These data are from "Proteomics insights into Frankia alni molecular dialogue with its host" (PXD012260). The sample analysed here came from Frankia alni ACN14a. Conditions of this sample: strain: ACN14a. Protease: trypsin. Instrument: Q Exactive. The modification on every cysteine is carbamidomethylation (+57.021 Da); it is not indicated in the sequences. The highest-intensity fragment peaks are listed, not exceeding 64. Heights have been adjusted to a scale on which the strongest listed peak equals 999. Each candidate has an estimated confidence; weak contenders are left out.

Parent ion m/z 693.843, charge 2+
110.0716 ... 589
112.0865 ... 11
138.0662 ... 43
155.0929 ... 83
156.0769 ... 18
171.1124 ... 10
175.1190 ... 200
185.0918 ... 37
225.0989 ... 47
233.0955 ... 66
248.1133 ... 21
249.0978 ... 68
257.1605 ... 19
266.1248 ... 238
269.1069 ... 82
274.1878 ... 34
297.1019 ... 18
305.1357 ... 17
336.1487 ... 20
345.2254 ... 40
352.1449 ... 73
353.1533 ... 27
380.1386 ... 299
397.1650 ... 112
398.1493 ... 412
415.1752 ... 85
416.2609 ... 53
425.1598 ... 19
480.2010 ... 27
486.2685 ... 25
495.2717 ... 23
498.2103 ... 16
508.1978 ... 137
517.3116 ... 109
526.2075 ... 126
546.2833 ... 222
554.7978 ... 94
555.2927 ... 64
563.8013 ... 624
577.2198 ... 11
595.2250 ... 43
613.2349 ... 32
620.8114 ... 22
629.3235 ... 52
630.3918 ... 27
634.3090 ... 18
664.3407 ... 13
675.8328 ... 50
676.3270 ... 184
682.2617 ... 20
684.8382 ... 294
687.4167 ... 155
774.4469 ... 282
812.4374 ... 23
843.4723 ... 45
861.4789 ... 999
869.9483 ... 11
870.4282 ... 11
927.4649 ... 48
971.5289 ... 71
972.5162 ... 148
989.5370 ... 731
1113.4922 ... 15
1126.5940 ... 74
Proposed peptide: EMHQSSGLTAAVR, very strong
Modifications: none; Chemical formula: C56H95N19O20S; Intensity explained: 84%; Bond coverage: 12 of 12; Species: Frankia alni; Precursor neutral mass: 1385.671 Da
Peaks accounted for:
* 175.1190 = y1
* 274.1878 = y2
* 345.2254 = y3
* 416.2609 = y4
* 517.3116 = y5
* 630.3918 = y6
* 687.4167 = y7
* 774.4469 = y8
* 861.4789 = y9
* 989.5370 = y10
* 495.2717 = y10++
* 1126.5940 = y11
* 563.8013 = y11++
* 629.3235 = y12++
* 398.1493 = b3
* 526.2075 = b4
* 613.2349 = b5
* 1113.4922 = b11
* 257.1605 = y2-NH3
* 843.4723 = y9-H2O
* 971.5289 = y10-H2O
* 972.5162 = y10-NH3
* 486.2685 = y10-H2O++
* 554.7978 = y11-H2O++
* 555.2927 = y11-NH3++
* 620.8114 = y12-NH3++
* 380.1386 = b3-H2O
* 508.1978 = b4-H2O
* 595.2250 = b5-H2O
* 682.2617 = b6-H2O
* 233.0955 = a2
* 498.2103 = a4
* 684.8382 = p-H2O++
* 171.1124 = int(GL)
* 266.1248 = int(HQ)
* 269.1069 = int(MH)
* 397.1650 = int(MHQ)
* 110.0716 = Imm-H
* 112.0865 = Imm-R-NH3